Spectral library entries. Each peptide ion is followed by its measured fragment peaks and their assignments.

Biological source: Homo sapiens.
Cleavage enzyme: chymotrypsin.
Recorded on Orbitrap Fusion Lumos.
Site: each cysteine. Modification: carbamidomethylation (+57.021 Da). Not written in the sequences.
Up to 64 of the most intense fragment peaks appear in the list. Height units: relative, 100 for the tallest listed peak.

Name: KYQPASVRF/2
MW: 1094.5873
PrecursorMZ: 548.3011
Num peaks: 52
101.071 4 imm Q
101.107 5 a1
108.986 2
110.071 5
119.802 2
120.080 3 imm F
129.066 3
129.102 55
135.459 3
136.076 17 imm Y
141.066 2
159.092 3
166.085 3 y1
178.301 5
181.096 3
182.081 5
188.071 4
195.112 9
212.139 12
226.154 7
229.155 6
247.142 6
248.709 3
249.159 5
254.868 3
274.155 4 b2-H2O
292.129 5 int. YQ
292.164 9 b2
375.203 6
391.195 3
393.714 9 y7-H2O^2
402.216 16 b3-H2O
403.203 6
404.201 3
420.221 16 b3
422.181 3
423.718 3
455.253 3
474.764 8
483.244 4
529.311 6
530.322 5
539.792 8
579.322 5 y5
659.356 6
676.378 100 y6
786.415 4 y7-H2O
787.417 9
804.438 39 y7
818.363 4
820.436 5
967.498 38 y8
Match confidence: 0.99

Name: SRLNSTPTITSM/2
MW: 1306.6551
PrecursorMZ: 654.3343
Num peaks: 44
129.102 16
134.457 8
150.058 63 y1
157.880 10
161.092 21 int. ST-CO
178.052 16
178.301 19
181.097 16 int. TP-H2O
189.087 48 int. ST
197.129 16
199.108 20 int. TP
214.219 11
219.081 10 y2-H2O
237.090 100 y2
244.130 28
249.147 10
283.391 11
314.172 10
338.137 30 y3
359.032 13
394.438 9
395.228 24
471.268 10 b4
476.751 16
527.289 14 b10-H2O^2
532.757 16
536.293 18 b10^2
631.344 14
659.346 93 b6
778.752 12
813.425 18
829.443 19
839.440 53 b8-H2O
857.445 72 b8
898.501 13
927.531 17
942.532 48 a9
970.528 86 b9
986.141 13
1027.560 18
1036.619 12
1043.587 28 a10
1053.588 18
1071.579 55 b10
Match confidence: 0.99

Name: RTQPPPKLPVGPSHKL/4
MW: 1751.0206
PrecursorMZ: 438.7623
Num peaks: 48
101.071 10 imm Q
102.055 9
107.088 7
110.072 68 imm H
112.086 9 imm R-NH3
115.087 11
120.081 19
129.065 11
129.093 9
129.103 75
132.102 8 y1
136.075 29
156.076 32
157.108 12
169.134 25 int. PV-CO
173.128 14
175.152 9
176.538 9
197.128 27 int. PV
201.124 15
212.103 10
226.156 12 int. PK
260.196 14 y2
266.161 14 int. HK
290.661 16 b5^2
291.175 26 y5^2
319.684 13 y6^2
335.935 12
368.865 11
370.449 12
375.933 12
386.217 75 b3
403.239 18 b7^2
414.209 12
418.224 13
430.102 17
450.776 35 b8-H2O^2
451.770 21
459.781 100 b8^2
479.284 12
484.285 22 y4
507.271 17
545.693 17
571.815 14
581.339 15 y5
629.339 13
638.364 34 y6
728.406 17
Match confidence: 0.99

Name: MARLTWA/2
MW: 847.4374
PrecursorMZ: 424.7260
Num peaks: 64
104.053 28 imm M
110.071 5
120.080 11
122.096 5
125.059 6
127.075 6
129.102 6
130.065 22
132.081 5
132.101 8
133.085 14
136.075 10
141.053 6
143.069 5
144.100 6
155.070 64
159.092 100 imm W
166.086 7
170.059 7
173.079 9
175.089 11 a2
187.085 11
203.140 5
204.948 5
246.111 5
254.153 7
259.109 31
260.138 6
262.151 8
265.004 6
273.163 5
276.133 11 y2
281.133 9
283.023 5
300.670 5
327.202 32
340.213 6
342.161 6 b3-NH3
354.222 6
359.186 26 b3
365.194 73
366.205 23
366.252 6
382.739 20
406.263 8
407.208 9
416.260 9
444.274 7 a4
472.267 8 b4
529.294 19
545.321 27 a5
555.304 18 b5-H2O
570.233 6
573.318 53 b5
600.354 8
628.349 9 y5-H2O
646.365 13 y5
673.373 6
687.365 8
715.372 6
717.404 26 y6
731.405 28
759.393 10 b6
857.134 5
Match confidence: 0.99

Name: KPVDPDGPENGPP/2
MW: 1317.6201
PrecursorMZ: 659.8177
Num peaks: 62
102.055 3 imm E
116.070 9 y1
120.081 4
121.860 3
127.086 8
129.093 4
129.102 45
131.321 4
132.102 3
133.061 8
155.081 15
179.113 4
187.108 26
213.123 100 y2
215.102 11
240.134 13
244.092 8
252.100 6
260.197 8
270.145 15 y3
298.203 6
312.155 5 int. PVD
347.184 14
352.595 5
365.946 5
409.220 5
440.252 15 b4
479.290 8
487.809 7
513.099 5
534.802 7
552.327 11
554.262 8
568.286 6
579.775 8
593.824 13
601.857 6
602.835 27
603.679 6
603.802 8
606.317 14
607.347 6
610.807 10
641.871 5
642.340 10
650.861 32
652.336 9 b6
709.352 6 b7
714.412 8
731.468 6
844.501 7
845.494 23
846.508 11
920.133 5
935.453 11 b9
973.600 12
1049.496 16 b10
1076.603 7
1088.514 13 b11-H2O
1089.501 15 b11-NH3
1103.649 11
1106.509 38 b11
Match confidence: 0.99

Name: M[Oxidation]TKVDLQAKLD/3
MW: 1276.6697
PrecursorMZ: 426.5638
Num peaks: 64
101.072 12 imm Q
102.056 7
110.072 7
120.080 4
123.117 15
129.103 77
134.045 11 y1
184.133 4
196.108 4
197.164 4
200.140 29
201.123 5
202.108 41
212.139 4
240.135 8
242.150 4
243.147 3
247.130 11 y2
249.090 5 b2
256.167 5
264.146 5
268.129 4
278.658 5 y5-H2O^2
284.189 5
295.213 5
304.202 4
310.188 4
311.171 6
313.225 10 int. AKL
325.723 4
329.684 4
338.689 5
339.202 5
343.200 4 int. KVD
375.225 20 y3
384.737 100
396.262 4
397.744 5
398.246 5
406.246 8
424.257 25
441.285 6 int. LQAK
446.263 44 y4
454.227 5
476.253 5 b4
482.224 6
485.288 29
502.810 7
506.788 4 y9-NH3^2
508.243 4
515.302 4 y9^2
527.285 8 b5-CH4SO
539.325 6
556.311 8 y5-H2O
557.295 41 y5-NH3
573.267 5 b5-H2O
574.328 10 y5
591.282 30 b5
600.380 3
652.376 5
704.371 6 b6
728.436 8
802.436 4 y7
901.505 4 y8
Match confidence: 0.99